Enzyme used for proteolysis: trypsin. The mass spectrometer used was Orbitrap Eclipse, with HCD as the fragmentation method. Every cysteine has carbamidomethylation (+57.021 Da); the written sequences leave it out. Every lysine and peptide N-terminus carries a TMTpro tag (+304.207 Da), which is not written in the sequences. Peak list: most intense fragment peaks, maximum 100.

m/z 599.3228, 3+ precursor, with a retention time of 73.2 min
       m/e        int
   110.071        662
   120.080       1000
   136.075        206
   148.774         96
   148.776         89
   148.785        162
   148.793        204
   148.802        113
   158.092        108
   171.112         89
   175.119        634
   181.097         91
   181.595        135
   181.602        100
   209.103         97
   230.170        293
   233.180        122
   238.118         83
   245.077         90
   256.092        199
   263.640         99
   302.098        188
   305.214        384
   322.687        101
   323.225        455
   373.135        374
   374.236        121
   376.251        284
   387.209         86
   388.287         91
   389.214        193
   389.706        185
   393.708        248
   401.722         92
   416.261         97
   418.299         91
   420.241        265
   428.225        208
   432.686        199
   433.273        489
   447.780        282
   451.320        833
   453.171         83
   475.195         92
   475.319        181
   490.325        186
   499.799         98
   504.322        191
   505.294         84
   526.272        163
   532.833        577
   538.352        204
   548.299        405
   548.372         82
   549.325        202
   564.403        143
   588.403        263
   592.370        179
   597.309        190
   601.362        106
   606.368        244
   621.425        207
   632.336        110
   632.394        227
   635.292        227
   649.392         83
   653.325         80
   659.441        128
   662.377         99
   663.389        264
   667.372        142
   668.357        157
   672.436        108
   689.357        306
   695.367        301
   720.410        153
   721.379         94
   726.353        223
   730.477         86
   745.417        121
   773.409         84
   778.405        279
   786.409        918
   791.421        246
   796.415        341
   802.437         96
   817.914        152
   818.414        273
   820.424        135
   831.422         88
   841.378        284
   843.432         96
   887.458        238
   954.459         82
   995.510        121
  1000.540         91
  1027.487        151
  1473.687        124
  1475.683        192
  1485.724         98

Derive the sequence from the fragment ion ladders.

The 3+ precursor ion, m/z 599.3228, has neutral mass 1794.947 Da.

Reading the y ions from the C-terminus, with water plus a proton (19.018) as the start:
y1 175.119: +156.101 = R
y3 416.261: +241.142 = a gap that fits L/I + Q (order open)
y5 632.336: +216.075 = a gap that fits D + T, or E + S (order open)
y6 689.357: +57.021 = G
y7 786.409: +97.052 = P
y8 887.458: +101.049 = T
y9 1000.540: +113.082 = L/I
From: last y ion; to: whole peptide (MH+); difference: 795.41 = an unresolved gap

From the N-terminus, the b series, with one proton (1.007) as its origin:
b1 420.241: +419.234 = a gap consistent with D, after taking off the terminal +304.21
b2 548.299: +128.058 = Q
b3 695.367: +147.068 = F
b4 796.415: +101.048 = T

Combined: <gap 419.234>QFTLTPG<gap 216.075><gap 241.142>R. These steps give only the mass of each gap. Mass does not tell L from I, so L stands for either.

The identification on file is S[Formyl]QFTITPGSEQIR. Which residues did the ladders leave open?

419.234 = [TMTpro]-S[Formyl] (calculated 419.234)
216.075 = SE (calculated 216.075)
241.142 = QI (calculated 241.143)
Total: 1794.944 Da calculated, 1794.947 Da from the precursor.

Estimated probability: 90%
Marked peaks: 120.080 (immonium F) | 786.409 (y7) | 175.119 (y1) | 548.299 (b2) | 305.214 (cleaved tag) | 796.415 (b4) | 689.357 (y6) | 695.367 (b3) | 778.405 (b4-H2O) | 420.241 (b1) | 393.708 (y7²⁺) | 887.458 (y8) | 667.372 (a3) | 632.336 (y5) | 158.092 (y1-NH3) | 416.261 (y3) | 1000.540 (y9)